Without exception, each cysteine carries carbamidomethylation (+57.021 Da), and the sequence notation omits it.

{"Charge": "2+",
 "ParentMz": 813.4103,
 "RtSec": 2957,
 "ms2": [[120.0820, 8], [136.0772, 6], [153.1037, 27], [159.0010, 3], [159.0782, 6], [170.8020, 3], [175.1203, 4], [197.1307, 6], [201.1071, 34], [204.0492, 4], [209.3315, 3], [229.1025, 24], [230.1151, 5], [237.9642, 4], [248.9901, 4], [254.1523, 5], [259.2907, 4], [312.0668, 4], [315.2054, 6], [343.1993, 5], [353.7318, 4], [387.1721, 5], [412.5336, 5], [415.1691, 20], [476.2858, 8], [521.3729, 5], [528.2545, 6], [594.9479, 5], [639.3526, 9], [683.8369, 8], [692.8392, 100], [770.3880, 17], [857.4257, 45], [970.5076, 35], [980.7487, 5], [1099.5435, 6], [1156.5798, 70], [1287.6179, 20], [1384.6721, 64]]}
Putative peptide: GAIPMGELSMYTLSR, 99%
Modified residues: none | Matched intensity: 79% | Backbone bonds with an ion: 10 of 14 | Neutral mass: 1624.806 Da
Fragment assignments: imm Y at 136.08; y1 at 175.12; int. PM-CO at 201.11; int. PM at 229.10; int. PMGE at 415.17; y4 at 476.29; int. PMGEL at 528.25; y5 at 639.35; y12-H2O 2+ at 683.84; y12 2+ at 692.84; y6 at 770.39; y7 at 857.43; y8 at 970.51; y9 at 1099.54; y10 at 1156.58; y11 at 1287.62; y12 at 1384.67

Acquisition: Material from Homo sapiens was analysed. Which fragmentation method? HCD.